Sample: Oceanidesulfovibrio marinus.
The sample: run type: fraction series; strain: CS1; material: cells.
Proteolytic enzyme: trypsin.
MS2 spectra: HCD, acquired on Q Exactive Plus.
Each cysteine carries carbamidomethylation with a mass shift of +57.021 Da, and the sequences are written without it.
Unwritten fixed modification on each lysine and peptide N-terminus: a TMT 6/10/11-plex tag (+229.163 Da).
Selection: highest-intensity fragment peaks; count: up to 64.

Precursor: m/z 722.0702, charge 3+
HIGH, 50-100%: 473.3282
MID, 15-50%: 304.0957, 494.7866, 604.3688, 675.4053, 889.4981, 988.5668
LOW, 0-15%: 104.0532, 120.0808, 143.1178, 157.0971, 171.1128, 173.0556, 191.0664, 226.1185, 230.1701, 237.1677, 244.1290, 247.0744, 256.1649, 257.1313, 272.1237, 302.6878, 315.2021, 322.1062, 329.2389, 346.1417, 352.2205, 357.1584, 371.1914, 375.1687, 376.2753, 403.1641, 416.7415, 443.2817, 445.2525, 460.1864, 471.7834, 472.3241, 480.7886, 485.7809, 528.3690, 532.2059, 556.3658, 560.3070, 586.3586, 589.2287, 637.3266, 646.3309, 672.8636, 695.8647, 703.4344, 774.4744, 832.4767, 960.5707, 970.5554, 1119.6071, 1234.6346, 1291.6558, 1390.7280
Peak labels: y1 +K 376.28 | y2 +P 473.33 | y2^2 237.17 | y3 +M 604.37 | y3^2 302.69 | y4 +A 675.41 | y5 +V 774.47 | b1 +V 329.24 | b2 +N 443.28 | b3 +I 556.37 | b4 +F 703.43 | b5 +E 832.48 | b6 +G 889.50 | b7 +V 988.57 | b8 +M 1119.61 | b9 +D 1234.63 | b10 +G 1291.66 | b11 +V 1390.73 | y3-18 586.36 | b7-18 970.56 | a3 528.37 | a7 960.57 | internal VA-28 143.12 | internal GV 157.10 | internal VA 171.11 | internal DG 173.06 | internal MD 247.07 | internal GVV 256.16 | internal DGV 272.12 | internal MDG 304.10 | internal VMD 346.14 | internal DGVV 371.19 | internal GVMD 403.16 | imm(M) 104.05 | imm(F) 120.08 | tag ion 230.17
Proposed peptide: VNIFEGVMDGVVAMPK
Confidence in the match: high
Modifications: only the fixed ones
Chemical formula: C92[13C]8H164N20[15N]2O26S2
Calculated monoisotopic mass: 2163.1838 Da
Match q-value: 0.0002
Measured neutral mass: 2163.189 Da
Residues the ladder does not order: none